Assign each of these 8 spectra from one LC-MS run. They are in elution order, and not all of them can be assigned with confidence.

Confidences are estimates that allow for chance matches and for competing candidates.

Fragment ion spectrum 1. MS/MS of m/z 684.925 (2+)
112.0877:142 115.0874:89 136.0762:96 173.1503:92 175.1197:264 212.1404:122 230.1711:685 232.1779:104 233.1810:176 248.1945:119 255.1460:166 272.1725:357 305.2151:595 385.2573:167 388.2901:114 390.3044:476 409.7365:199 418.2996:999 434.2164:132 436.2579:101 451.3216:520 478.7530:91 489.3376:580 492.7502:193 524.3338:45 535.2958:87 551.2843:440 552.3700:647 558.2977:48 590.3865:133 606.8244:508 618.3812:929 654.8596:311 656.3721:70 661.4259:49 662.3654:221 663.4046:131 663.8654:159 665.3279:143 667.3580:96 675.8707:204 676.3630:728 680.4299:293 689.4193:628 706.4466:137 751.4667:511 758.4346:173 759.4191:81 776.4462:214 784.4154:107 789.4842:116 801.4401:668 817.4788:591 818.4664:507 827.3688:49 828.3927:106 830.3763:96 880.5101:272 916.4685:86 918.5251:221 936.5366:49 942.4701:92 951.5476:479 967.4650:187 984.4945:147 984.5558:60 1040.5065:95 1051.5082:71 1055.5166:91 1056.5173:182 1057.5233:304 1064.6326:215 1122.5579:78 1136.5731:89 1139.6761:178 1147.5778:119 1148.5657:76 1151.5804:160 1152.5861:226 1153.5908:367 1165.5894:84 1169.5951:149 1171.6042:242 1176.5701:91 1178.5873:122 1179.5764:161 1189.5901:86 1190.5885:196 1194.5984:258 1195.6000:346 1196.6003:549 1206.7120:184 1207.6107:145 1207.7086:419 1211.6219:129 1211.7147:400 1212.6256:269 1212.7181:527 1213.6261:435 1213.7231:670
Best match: (tmtpro)-LAEAQTK(tmtpro)
How sure: 99%
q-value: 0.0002
Assigned peaks: y1 at 451.32; y2 at 552.37; y3 at 680.43; y4 at 751.47; y5 at 880.51; y6 at 951.55; b1 at 418.30; b2 at 489.34; b3 at 618.38; b4 at 689.42; b5 at 817.48; b6 at 918.53; y3-NH3 at 663.40; a1 at 390.30; a3 at 590.39; a4 at 661.43; a5 at 789.48; intact tag at 305.22
Probable second peptide in the scan: (tmtpro)-MDNYRIPR, 2+, precursor 684.88. Ions: y1 at 175.12; y2 at 272.17; y3 at 385.26; b2 at 551.28; b3 at 665.33; y6 at 818.47; b4 at 828.39; b5 at 984.49

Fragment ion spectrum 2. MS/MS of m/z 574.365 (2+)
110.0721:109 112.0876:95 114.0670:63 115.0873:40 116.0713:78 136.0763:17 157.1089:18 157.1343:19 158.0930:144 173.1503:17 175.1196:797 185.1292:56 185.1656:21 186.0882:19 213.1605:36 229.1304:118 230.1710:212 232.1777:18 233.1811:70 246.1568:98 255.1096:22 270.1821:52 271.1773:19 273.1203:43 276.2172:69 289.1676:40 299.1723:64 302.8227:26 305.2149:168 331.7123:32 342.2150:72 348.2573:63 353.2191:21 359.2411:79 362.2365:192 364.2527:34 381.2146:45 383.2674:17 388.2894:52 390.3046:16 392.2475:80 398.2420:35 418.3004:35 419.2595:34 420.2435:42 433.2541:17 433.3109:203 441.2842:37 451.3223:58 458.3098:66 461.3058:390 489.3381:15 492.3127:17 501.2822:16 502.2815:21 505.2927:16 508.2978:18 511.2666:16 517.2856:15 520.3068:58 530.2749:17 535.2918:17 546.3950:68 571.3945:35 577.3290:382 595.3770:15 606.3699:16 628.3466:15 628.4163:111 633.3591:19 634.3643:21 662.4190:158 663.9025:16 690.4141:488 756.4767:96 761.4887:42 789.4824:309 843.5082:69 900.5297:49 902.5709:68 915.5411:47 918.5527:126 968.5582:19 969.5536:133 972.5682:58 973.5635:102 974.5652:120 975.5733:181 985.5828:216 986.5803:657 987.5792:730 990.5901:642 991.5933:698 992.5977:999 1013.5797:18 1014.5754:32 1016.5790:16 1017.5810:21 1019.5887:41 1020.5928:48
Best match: (tmtpro)-SQGIVLAR
How sure: 99%
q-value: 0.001
Assigned peaks: y1 at 175.12; y2 at 246.16; y3 at 359.24; y4 at 458.31; y5 at 571.39; y6 at 628.42; y7 at 756.48; b1 at 392.25; b2 at 520.31; b3 at 577.33; b4 at 690.41; b5 at 789.48; b6 at 902.57; y1-H2O at 157.11; y1-NH3 at 158.09; y2-NH3 at 229.13; y3-NH3 at 342.22; y4-NH3 at 441.28; a1 at 364.25; a2 at 492.31; a4 at 662.42; a5 at 761.49; int(GIV) at 270.18; int(QGI) at 299.17; int(GIVL) at 383.27; int(QGIV) at 398.24; imm(R-NH3) at 112.09; intact tag at 305.21

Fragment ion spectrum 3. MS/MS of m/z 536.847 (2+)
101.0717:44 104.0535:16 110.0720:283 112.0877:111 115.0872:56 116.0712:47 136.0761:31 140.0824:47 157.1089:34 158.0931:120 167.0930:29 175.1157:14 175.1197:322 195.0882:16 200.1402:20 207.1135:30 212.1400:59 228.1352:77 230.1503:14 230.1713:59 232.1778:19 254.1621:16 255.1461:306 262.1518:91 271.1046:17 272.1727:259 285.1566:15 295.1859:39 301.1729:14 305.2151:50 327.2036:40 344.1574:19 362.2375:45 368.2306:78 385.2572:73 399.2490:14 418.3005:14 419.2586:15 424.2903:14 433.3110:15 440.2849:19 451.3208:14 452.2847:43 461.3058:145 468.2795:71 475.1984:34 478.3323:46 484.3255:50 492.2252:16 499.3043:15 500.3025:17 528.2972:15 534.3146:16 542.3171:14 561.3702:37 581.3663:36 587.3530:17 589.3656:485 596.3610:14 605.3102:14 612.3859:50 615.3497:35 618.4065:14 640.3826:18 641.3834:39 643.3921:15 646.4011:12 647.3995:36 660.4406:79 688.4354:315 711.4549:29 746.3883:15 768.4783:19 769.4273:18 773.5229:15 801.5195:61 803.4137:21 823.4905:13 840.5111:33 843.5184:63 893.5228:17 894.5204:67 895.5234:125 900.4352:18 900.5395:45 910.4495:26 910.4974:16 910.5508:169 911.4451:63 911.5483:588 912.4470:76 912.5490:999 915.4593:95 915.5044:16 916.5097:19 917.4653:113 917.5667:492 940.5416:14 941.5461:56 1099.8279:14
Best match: (tmtpro)-GVQVLPR
How sure: 99%
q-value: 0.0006
Assigned peaks: y1 at 175.12; y2 at 272.17; y3 at 385.26; y4 at 484.33; y5 at 612.39; y6 at 711.45; b1 at 362.24; b2 at 461.31; b3 at 589.37; b4 at 688.44; b5 at 801.52; y1-H2O at 157.11; y1-NH3 at 158.09; y2-H2O at 254.16; y2-NH3 at 255.15; y3-NH3 at 368.23; a2 at 433.31; a3 at 561.37; a4 at 660.44; a5 at 773.52; int(VQV) at 327.20; imm(Q) at 101.07; imm(R-NH3) at 112.09; intact tag at 305.22

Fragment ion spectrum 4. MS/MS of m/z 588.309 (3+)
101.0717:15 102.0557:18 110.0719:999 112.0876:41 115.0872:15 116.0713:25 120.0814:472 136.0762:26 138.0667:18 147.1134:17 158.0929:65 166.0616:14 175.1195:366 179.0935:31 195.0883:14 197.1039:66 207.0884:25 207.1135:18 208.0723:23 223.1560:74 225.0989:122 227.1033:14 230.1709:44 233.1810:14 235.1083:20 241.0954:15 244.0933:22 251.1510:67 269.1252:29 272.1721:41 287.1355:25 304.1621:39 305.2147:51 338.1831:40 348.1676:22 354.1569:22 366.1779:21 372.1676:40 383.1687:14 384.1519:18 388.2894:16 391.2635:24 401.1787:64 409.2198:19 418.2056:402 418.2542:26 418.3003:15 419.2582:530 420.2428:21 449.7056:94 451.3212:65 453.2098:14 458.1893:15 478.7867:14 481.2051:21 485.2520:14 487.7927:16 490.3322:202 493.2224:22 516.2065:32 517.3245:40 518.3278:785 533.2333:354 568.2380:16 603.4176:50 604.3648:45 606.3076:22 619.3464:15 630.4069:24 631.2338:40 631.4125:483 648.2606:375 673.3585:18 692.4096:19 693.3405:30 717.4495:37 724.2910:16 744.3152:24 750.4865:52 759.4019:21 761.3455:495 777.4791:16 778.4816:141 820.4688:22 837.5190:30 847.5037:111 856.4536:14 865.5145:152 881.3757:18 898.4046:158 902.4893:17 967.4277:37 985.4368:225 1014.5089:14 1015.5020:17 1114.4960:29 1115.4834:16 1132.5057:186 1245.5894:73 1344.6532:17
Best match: (tmtpro)-NVLFSHLDDNER
How sure: 99%
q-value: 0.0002
Assigned peaks: y1 at 175.12; y2 at 304.16; y3 at 418.21; y4 at 533.23; y5 at 648.26; y6 at 761.35; y7 at 898.40; y7²⁺ at 449.71; y8 at 985.44; y8²⁺ at 493.22; y9 at 1132.51; y10 at 1245.59; y11 at 1344.65; b1 at 419.26; b2 at 518.33; b3 at 631.41; b4 at 778.48; b5 at 865.51; b9²⁺ at 673.36; y1-NH3 at 158.09; y2-NH3 at 287.14; y3-NH3 at 401.18; y4-NH3 at 516.21; y5-NH3 at 631.23; y6-NH3 at 744.32; y6-H2O²⁺ at 372.17; y7-NH3 at 881.38; y8-H2O at 967.43; y9-H2O at 1114.50; y9-NH3 at 1115.48; b5-H2O at 847.50; a1 at 391.26; a2 at 490.33; a3 at 603.42; a4 at 750.49; a5 at 837.52; int(SH-CO) at 197.10; int(SH-H2O) at 207.09; int(FS-CO) at 207.11; int(HL-CO) at 223.16; int(SH) at 225.10; int(FS) at 235.11; int(NE) at 244.09; int(HL) at 251.15; int(SHL) at 338.18; int(HLD) at 366.18; int(SHLD) at 453.21; int(LDDN) at 458.19; int(HLDD) at 481.21; int(LFSH) at 485.25; imm(E) at 102.06; imm(H) at 110.07; imm(R-NH3) at 112.09; imm(F) at 120.08; intact tag at 305.21

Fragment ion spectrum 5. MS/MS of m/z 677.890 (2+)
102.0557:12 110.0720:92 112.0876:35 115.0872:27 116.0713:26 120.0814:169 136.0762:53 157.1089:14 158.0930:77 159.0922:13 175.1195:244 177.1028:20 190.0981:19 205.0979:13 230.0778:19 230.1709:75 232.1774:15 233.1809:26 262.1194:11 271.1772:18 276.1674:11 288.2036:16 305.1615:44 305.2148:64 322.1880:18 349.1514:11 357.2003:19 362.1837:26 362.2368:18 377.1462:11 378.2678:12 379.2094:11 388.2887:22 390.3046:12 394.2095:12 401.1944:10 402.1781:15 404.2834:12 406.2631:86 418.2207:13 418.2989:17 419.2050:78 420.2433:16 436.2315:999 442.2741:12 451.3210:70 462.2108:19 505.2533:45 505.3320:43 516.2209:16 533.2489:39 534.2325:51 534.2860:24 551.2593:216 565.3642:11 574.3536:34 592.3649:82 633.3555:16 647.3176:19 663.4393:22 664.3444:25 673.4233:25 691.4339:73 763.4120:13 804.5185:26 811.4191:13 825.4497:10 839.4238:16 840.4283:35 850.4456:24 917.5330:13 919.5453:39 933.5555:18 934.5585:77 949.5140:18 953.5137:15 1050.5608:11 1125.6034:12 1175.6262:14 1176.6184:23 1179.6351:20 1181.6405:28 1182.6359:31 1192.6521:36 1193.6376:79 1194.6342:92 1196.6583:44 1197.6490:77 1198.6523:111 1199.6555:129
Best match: (tmtpro)-TVSLSQM(ox)LR
How sure: 60%
Other contenders: none of these [40%]
Assigned peaks: y1 at 175.12; y2 at 288.20; y6 at 763.41; y7 at 850.45; y8 at 949.51; b1 at 406.26; b2 at 505.33; b3 at 592.36; y1-H2O at 157.11; y1-NH3 at 158.09; y2-NH3 at 271.18; b3-H2O at 574.35; a1 at 378.27; imm(R-NH3) at 112.09; intact tag at 305.21

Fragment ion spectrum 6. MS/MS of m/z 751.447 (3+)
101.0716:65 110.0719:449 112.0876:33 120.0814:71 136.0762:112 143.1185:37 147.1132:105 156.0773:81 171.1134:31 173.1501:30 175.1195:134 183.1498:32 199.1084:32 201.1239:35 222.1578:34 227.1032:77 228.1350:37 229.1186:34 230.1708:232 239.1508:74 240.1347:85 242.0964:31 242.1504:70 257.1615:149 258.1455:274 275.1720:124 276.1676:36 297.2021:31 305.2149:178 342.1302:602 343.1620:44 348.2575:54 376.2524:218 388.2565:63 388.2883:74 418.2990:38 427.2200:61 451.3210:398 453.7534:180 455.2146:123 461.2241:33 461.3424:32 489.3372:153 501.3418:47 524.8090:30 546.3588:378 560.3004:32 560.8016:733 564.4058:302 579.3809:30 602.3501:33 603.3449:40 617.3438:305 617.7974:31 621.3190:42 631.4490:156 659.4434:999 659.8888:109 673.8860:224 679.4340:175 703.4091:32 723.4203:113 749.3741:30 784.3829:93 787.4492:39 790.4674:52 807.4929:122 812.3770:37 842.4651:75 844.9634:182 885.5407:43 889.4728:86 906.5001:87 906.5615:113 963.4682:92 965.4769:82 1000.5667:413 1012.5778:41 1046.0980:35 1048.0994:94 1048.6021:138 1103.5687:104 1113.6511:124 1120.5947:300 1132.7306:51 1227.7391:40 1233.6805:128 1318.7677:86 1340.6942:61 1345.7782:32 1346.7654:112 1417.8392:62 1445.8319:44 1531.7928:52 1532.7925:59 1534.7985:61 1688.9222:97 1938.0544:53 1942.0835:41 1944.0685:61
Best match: (tmtpro)-GTTRADVDLIVQDLK(tmtpro)
How sure: 99%
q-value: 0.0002
Assigned peaks: y1 at 451.32; y2 at 564.41; y3 at 679.43; y4 at 807.49; y5 at 906.56; y7 at 1132.73; b6 at 906.50; b6²⁺ at 453.75; b8 at 1120.59; b8²⁺ at 560.80; b9 at 1233.68; b9²⁺ at 617.34; b10 at 1346.77; b10²⁺ at 673.89; b11 at 1445.83; b11²⁺ at 723.42; b12²⁺ at 787.45; b13 at 1688.92; b13²⁺ at 844.96; y4-NH3 at 790.47; b4-NH3 at 703.41; b6-NH3 at 889.47; b8-NH3 at 1103.57; a10 at 1318.77; a11 at 1417.84; int(VQD) at 343.16; imm(Q) at 101.07; imm(R-NH3) at 112.09; intact tag at 305.21

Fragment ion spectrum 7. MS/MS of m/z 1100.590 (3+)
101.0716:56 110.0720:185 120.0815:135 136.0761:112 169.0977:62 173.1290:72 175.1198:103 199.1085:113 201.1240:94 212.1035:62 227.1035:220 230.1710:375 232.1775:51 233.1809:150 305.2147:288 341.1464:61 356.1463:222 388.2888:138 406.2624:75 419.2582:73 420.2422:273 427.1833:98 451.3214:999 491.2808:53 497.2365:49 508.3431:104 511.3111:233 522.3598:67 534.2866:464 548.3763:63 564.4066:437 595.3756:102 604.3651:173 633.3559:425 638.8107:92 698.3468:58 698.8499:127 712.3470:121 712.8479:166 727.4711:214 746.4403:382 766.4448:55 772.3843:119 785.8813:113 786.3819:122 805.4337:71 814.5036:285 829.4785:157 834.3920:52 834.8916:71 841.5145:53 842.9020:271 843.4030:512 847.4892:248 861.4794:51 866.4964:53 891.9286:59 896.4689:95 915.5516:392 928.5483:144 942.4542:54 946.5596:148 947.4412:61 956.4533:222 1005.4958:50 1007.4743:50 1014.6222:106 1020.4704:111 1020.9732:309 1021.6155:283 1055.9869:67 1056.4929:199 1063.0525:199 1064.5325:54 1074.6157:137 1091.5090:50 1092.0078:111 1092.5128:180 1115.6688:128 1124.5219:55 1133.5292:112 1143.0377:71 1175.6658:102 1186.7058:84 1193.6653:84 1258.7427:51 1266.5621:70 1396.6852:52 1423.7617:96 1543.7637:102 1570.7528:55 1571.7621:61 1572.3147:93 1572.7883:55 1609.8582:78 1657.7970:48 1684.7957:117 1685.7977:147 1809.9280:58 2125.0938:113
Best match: (tmtpro)-NDVITVQTPAFAESVTEGDVRWEK(tmtpro)
How sure: 99%
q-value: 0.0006
Assigned peaks: y1 at 451.32; y3 at 766.44; y5 at 1021.62; y5²⁺ at 511.31; y7 at 1193.67; y9 at 1423.76; y11 at 1609.86; y11²⁺ at 805.43; y13 at 1809.93; y16 at 2125.09; y16²⁺ at 1063.05; b1 at 419.26; b2 at 534.29; b3 at 633.36; b4 at 746.44; b5 at 847.49; b6 at 946.56; b7 at 1074.62; b8 at 1175.67; y13-H2O²⁺ at 896.47; b5-H2O at 829.48; b6-H2O at 928.55; imm(Q) at 101.07; imm(F) at 120.08; intact tag at 305.21

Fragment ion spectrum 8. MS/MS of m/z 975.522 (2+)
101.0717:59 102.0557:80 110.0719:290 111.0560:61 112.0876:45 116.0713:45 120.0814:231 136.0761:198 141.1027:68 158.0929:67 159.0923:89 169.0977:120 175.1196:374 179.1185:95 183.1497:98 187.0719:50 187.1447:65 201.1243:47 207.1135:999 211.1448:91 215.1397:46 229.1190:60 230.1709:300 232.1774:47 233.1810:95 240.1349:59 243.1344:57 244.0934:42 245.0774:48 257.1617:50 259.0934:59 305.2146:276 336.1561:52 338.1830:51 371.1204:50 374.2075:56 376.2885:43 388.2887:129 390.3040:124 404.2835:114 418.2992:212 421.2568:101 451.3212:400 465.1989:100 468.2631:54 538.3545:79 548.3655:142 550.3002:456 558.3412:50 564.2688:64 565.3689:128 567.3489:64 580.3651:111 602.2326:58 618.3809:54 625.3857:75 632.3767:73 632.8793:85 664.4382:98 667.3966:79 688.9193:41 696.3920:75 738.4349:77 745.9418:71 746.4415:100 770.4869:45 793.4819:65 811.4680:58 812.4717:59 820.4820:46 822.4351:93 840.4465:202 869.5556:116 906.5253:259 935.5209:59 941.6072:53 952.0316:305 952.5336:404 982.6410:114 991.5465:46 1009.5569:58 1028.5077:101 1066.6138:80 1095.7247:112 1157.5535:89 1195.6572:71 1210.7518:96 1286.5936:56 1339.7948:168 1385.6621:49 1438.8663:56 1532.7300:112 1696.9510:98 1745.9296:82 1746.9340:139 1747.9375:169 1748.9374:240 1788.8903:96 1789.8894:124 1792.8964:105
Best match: (tmtpro)-LFVEESIYDEFVR
How sure: 99%
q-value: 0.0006
Assigned peaks: y1 at 175.12; y3 at 421.26; y4 at 550.30; y8 at 1028.51; y9 at 1157.55; y10 at 1286.59; y11 at 1385.66; y12 at 1532.73; b1 at 418.30; b2 at 565.37; b3 at 664.44; b4 at 793.48; b6 at 1009.56; y1-NH3 at 158.09; y2-NH3 at 257.16; b6-H2O at 991.55; a1 at 390.30; imm(E) at 102.06; imm(R-NH3) at 112.09; imm(F) at 120.08; imm(Y) at 136.08; intact tag at 305.21

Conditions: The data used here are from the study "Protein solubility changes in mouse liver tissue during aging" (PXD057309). Species sampled: Mus musculus. The study examines how protein solubility changes in mouse liver with age, profiling soluble and insoluble (insolubilome) protein fractions. Liver tissue fractions from mice of different ages were TMT 18-plex labelled, pooled and fractionated, so each run holds all conditions. Sample conditions: run type: fraction series; material: liver; fraction: 40. Proteolysis: trypsin. Precursors were fragmented using HCD; instrument: Orbitrap Exploris 480.